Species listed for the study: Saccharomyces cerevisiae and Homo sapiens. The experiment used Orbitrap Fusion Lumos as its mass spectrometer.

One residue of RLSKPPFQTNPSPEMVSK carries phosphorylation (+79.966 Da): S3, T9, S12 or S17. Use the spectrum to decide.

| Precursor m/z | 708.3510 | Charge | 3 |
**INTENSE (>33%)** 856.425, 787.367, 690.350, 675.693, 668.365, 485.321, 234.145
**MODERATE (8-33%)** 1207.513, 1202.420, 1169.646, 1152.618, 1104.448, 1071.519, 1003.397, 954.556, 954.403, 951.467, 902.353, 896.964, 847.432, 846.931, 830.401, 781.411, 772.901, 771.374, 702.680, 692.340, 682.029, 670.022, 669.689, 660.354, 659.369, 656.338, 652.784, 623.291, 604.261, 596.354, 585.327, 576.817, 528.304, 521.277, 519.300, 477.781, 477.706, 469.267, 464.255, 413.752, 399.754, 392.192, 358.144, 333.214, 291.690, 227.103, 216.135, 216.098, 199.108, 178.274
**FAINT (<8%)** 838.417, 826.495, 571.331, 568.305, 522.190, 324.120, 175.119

Site assignment: S12 (RLSKPPFQTNPS(ph)PEMVSK). S12, not T9, is consistent with b10^2 at 585.327, y8 at 954.403 and b10 at 1169.646. The modification must be on S12, not on S17, to fit y2 at 234.145, y3 at 333.214 and y6 at 690.350. Localization to S12 is in line with b4 at 485.321, b10^2 at 585.327 and b10 at 1169.646; localization to S3 is not.

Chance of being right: 99%
Fragment matches: 199.108 is int(PE-CO), 216.098 is int(TN), 216.135 is y2-H2O, 227.103 is int(PE), 234.145 is y2, 291.690 is b5^2, 333.214 is y3, 358.144 is int(PEM), 413.752 is b7^2, 464.255 is y4, 469.267 is b8-NH3^2, 477.706 is y8^2, 477.781 is b8^2, 485.321 is b4, 519.300 is b9-H2O^2, 528.304 is b9^2, 576.817 is b10-NH3^2, 585.327 is b10^2, 668.365 is b12-H3PO4^2, 675.693 is precursor-H3PO4^3, 690.350 is y6, 702.680 is precursor-NH3^3, 781.411 is b14-H3PO4^2, 826.495 is b7, 830.401 is b14^2, 846.931 is b15-H3PO4^2, 847.432 is b15-H3PO4^2+i, 856.425 is y8-H3PO4, 954.403 is y8, 954.556 is b8, 1071.519 is y10-H3PO4, 1152.618 is b10-NH3, 1169.646 is b10